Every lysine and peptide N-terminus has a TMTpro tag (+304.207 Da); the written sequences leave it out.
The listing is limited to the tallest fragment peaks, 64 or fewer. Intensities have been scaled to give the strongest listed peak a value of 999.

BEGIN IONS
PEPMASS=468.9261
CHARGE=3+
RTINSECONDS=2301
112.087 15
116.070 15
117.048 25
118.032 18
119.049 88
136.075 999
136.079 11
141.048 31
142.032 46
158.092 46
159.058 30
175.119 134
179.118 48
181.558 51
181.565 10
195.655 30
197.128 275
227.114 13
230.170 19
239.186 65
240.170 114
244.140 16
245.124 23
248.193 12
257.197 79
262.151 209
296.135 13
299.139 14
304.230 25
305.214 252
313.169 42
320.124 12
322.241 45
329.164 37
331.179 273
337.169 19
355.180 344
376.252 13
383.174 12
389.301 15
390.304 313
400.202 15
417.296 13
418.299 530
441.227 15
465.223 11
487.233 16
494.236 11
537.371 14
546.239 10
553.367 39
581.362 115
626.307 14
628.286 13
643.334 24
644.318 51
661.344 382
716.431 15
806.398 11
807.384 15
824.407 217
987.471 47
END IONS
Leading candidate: IYYGMNALR
ID confidence: 0.90
Mods: only the fixed ones
Chemical formula: C58[13C]7H102N14[15N]2O16S
Monoisotopic mass: 1403.7556 Da
Intensity explained: 64%
Backbone bonds with an ion: 4 of 8
Source protein: Transcription termination factor 1 (TTF1, Q15361)
Residues: 755-763
Species: Homo sapiens
Observed mass: 1403.756 Da
Order taken from the database: G4-L8
Peak assignments:
y1: 175.119
y6: 661.344
y6^2: 331.179
y7: 824.407
y8: 987.471
y8^2: 494.236
b1: 418.299
b2: 581.362
y1-NH3: 158.092
y6-NH3: 644.318
y7-NH3: 807.384
a1: 390.304
a2: 553.367
a3: 716.431
imm(R-NH3): 112.087
imm(Y): 136.075
tag ion: 305.214

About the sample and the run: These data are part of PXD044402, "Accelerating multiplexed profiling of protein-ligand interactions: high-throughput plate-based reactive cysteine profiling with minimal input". Species of origin: Homo sapiens. Conditions of this sample: strain: HEK293T; material: cell lysate; extract: DBIA-labelled cysteine peptides, streptavidin enrichment. Proteins were proteolysed with trypsin. Instrument used: Orbitrap Eclipse. Fragmentation used: HCD.